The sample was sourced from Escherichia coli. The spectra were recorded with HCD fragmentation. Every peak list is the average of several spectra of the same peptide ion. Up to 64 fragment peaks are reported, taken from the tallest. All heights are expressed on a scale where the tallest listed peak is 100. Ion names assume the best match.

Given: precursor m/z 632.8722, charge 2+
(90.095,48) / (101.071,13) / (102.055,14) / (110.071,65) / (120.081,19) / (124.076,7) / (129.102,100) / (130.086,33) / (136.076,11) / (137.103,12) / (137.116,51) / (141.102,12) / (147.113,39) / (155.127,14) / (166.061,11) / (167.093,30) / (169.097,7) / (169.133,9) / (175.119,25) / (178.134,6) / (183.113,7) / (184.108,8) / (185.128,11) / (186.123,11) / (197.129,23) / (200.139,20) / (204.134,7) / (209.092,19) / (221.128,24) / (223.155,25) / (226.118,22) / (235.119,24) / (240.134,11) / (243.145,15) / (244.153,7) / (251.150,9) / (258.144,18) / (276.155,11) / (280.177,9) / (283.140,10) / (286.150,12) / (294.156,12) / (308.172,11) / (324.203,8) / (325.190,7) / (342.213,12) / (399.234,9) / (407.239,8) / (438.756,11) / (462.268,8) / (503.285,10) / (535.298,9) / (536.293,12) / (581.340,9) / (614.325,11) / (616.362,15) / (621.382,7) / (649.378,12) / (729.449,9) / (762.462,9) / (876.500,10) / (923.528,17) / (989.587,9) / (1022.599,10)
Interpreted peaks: 147.113 (y1+ +K), 276.155 (y2+ +E), 503.285 (y4+ +NL), 616.362 (y5+ +I), 729.449 (y6+ +I), 923.528 (y7+ +H(+57.02)), 462.268 (y7++), 1022.599 (y8+ +V), 243.145 (b2+ +NK), 342.213 (b3+ +V), 536.293 (b4+ +H(+57.02)), 649.378 (b5+ +I), 325.190 (b5++), 762.462 (b6+ +I), 876.500 (b7+ +N), 438.756 (b7++), 989.587 (b8+ +L), 129.102 (y1-H2O+), 130.086 (y1-NH3+), 258.144 (y2-H2O+), 226.118 (b2-NH3+), 324.203 (b3-H2O+), 621.382 (a5+), 407.239 (int. VH(+57.02)I), 535.298 (int. H(+57.02)IIN), 102.055 (E immonium), 110.071 (H immonium)
Proposed peptides:
* NKVH(+57.02)IINLEK (near certain)
Modified residues: carbamidomethylation on H4; Calculated mass: 1263.7299 Da; Bonds covered: 8 of 9; Species: Escherichia coli; Residues the ladder does not order: N1-K2